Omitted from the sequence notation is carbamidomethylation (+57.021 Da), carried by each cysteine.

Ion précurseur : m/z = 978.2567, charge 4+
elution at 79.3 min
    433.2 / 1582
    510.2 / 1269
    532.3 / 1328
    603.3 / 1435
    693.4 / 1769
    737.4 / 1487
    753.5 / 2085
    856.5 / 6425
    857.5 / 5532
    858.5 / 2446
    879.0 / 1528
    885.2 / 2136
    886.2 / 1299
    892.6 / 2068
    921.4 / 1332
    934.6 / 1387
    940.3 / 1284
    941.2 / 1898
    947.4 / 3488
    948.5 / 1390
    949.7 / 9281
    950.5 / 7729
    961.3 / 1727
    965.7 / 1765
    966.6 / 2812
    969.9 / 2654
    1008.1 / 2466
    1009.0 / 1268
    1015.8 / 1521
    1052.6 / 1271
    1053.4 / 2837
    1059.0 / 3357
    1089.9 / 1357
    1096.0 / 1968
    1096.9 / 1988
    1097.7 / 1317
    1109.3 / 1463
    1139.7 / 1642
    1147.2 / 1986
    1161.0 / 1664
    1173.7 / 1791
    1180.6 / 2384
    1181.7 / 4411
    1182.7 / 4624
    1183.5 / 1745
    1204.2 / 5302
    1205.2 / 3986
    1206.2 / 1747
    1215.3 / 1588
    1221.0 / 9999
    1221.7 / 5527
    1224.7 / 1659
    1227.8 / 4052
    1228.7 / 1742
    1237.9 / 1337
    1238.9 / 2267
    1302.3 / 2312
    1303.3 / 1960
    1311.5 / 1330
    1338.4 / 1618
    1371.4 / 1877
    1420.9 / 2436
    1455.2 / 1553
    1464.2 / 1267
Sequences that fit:
- LHDEEIQELQAQIQEQHVQIDVDVSKPDLTAALR with an M+1 precursor (confidence 0.55)
- LHDEEIQELQAQ(+0.98)IQEQHVQIDVDVSKPDLTAALR (confidence 0.10)
- LHDEEIQELQ(+0.98)AQIQEQHVQIDVDVSKPDLTAALR (confidence 0.05)
- LHDEEIQELQAQIQEQHVQ(+0.98)IDVDVSKPDLTAALR (confidence 0.05)
Measured neutral mass: 3908.998 Da (M+1 peak)
Interpreted peaks (top candidate):
  433.2 b7++
  737.4 b6
  856.5 y8
  1015.8 y27+++
  1096.0 y29+++
  1181.7 y21++
  1302.3 y23++

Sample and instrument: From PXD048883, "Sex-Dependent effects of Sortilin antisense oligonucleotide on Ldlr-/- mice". The analysed material came from Mus musculus. Conditions of this sample: material: aortic arch; genotype: Ldlr knockout; medium: high-fat diet; time: 15 weeks of treatment; treatment: control antisense oligonucleotide (ASO-CT). Cleaved with trypsin. The spectra come from Orbitrap Fusion Lumos, and fragmentation was by CID. Fragments were measured at unit resolution, so match them within 0.5 m/z.